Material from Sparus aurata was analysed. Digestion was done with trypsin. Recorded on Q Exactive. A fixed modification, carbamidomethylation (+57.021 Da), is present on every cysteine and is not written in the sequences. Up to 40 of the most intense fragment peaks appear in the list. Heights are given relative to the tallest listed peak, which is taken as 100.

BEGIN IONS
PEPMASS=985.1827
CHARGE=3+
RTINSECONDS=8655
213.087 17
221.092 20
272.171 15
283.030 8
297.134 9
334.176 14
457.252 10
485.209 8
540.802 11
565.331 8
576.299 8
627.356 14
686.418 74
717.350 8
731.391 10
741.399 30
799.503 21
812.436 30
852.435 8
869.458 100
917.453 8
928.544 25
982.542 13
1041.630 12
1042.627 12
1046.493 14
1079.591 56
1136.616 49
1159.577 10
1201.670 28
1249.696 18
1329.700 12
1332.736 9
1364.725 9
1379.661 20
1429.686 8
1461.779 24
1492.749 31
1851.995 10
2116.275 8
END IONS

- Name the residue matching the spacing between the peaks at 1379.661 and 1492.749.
  Measured gap 113.088 versus residue mass 113.084: a match to leucine or isoleucine (L/I).

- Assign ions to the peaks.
  * 272.171 = y2
* 457.252 = y4
* 627.356 = y6
* 741.399 = y7
* 812.436 = y8
* 869.458 = y9
* 982.542 = y10
* 1079.591 = y11
* 1136.616 = y12
* 1249.696 = y13
* 1364.725 = y14
* 1461.779 = y15
* 731.391 = y15++
* 221.092 = b2
* 334.176 = b3
* 576.299 = b5
* 1379.661 = b12
* 1492.749 = b13
* 852.435 = y9-NH3
* 213.087 = internal-PD

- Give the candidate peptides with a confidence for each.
  GYILEVYGAHFELPDLGPIGANGLANPR
How sure: almost certain, 99%

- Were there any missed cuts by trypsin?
  No.

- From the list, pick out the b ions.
  b2, b3, b5, b12 and b13.

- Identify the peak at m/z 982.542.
  At m/z 982.542 the ion is y10, which denotes the last 10 residues (IGANGLANPR), charge 1+.